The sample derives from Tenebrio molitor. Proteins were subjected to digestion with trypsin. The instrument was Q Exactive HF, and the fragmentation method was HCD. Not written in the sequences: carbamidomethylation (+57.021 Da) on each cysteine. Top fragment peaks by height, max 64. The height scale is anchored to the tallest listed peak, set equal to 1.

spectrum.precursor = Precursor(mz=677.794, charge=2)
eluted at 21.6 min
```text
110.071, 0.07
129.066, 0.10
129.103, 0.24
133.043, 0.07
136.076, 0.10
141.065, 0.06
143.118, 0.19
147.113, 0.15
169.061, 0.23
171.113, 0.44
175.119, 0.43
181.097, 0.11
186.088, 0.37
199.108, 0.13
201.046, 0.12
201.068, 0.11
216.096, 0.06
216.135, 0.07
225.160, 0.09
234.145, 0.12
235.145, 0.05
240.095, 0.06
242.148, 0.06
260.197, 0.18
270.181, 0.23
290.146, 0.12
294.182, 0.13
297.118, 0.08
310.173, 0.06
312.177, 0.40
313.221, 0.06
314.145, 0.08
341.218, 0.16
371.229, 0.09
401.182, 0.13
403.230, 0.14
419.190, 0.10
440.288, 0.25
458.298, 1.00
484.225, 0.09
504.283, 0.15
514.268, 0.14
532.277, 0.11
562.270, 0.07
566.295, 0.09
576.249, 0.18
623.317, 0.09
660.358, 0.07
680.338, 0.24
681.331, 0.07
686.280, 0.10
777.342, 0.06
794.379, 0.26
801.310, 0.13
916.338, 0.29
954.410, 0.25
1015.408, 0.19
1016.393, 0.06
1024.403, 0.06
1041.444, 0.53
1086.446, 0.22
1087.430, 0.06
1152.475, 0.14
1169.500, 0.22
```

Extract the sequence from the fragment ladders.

Neutral precursor mass: 1353.573 Da, from m/z 677.794 at charge 2+.

The y ions, taken from the C-terminus, build up from water plus a proton (19.018):
y1 175.119: +156.101 = R
y2 290.146: +115.027 = D
y3 403.230: +113.084 = L/I
y4 566.295: +163.065 = Y
y5 623.317: +57.022 = G
y6 680.338: +57.021 = G
y7 794.379: +114.041 = N
y8 954.410: +160.031 = C(+57.02)
y9 1041.444: +87.034 = S
y10 1169.500: +128.056 = Q
Spacing between the final y ion and MH+: 185.08 = a gap consistent with A + N, or G + Q

b ions in order from the N-terminus, measured from a proton (1.007):
b2 186.088: +185.081 = a gap consistent with A + N, or G + Q
b3 314.145: +128.057 = Q
b4 401.182: +87.037 = S

That gives [gap 185.081]QSCNGGYLDR; these steps do not settle the rest. Read L as L or I.

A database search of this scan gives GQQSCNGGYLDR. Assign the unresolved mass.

185.081 = GQ (calculated 185.080)
The peptide's calculated mass is 1353.573 Da.

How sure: near certain
Peak assignments: 133.04 (C(cam) immonium); 136.08 (Y immonium); 169.06 (b2-NH3); 175.12 (y1); 186.09 (b2); 290.15 (y2); 297.12 (b3-NH3); 314.15 (b3); 401.18 (b4); 403.23 (y3); 566.30 (y4); 576.25 (y10-H2O^2+); 623.32 (y5); 680.34 (y6); 794.38 (y7); 954.41 (y8); 1041.44 (y9); 1152.48 (y10-NH3); 1169.50 (y10)
Probably co-isolated: VAVAVDDSDGDHR (2+), giving 171.11 (b2); 270.18 (b3); 312.18 (y2); 341.22 (b4); 440.29 (b5); 484.23 (y4); 801.31 (y7); 916.34 (y8); 1015.41 (y9); 1086.45 (y10)